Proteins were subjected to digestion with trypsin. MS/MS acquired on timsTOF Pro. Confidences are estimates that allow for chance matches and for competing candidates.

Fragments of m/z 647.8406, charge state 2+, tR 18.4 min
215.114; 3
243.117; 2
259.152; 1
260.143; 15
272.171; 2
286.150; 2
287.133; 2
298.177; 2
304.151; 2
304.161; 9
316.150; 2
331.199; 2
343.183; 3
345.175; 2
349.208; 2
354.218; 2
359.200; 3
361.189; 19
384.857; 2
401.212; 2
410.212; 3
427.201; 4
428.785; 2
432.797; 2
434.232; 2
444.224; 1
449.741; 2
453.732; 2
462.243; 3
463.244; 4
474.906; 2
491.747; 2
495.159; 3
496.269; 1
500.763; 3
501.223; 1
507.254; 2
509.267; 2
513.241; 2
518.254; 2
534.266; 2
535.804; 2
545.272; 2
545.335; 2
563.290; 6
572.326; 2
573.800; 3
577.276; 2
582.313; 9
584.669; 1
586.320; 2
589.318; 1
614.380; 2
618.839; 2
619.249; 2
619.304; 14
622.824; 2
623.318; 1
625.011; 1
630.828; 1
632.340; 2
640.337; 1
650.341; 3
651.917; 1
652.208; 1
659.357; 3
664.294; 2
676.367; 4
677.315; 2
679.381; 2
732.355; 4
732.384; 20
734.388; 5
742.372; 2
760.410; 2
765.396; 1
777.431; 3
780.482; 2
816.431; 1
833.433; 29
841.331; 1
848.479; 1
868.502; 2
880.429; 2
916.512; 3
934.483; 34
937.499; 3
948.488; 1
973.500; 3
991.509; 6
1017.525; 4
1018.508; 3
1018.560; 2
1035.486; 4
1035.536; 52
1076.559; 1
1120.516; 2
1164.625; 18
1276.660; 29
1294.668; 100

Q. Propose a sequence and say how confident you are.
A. MKTTTLTVDER
Estimated confidence: 0.99

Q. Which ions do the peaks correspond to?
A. 1294.668 precursor+, 1035.536 y(9)+, 934.483 y(8)+, 833.433 y(7)+, 732.384 y(6)+, 361.189 b(3)+, 260.143 b(2)+, 619.304 y(5)+, 304.161 y(2)+, 582.313 y(10)++, 563.290 b(5)+, 991.509 b(9)+, 676.367 b(6)+, 1017.525 y(9)-H2O+, 777.431 b(7)+, 973.500 b(9)-H2O+, 1018.508 y(9)-NH3+, 573.800 y(10)-NH3++, 462.243 b(4)+, 343.183 b(3)-H2O+, 509.267 y(9)-H2O++, 304.151 internal TTT, 545.272 b(5)-H2O+, 287.133 y(2)-NH3+, 518.254 y(4)+, 286.150 y(2)-H2O+, 316.150 internal TVD, 243.117 b(2)-NH3+, 331.199 internal KTT, 444.224 b(4)-H2O+, 496.269 b(9)++, 501.223 y(4)-NH3+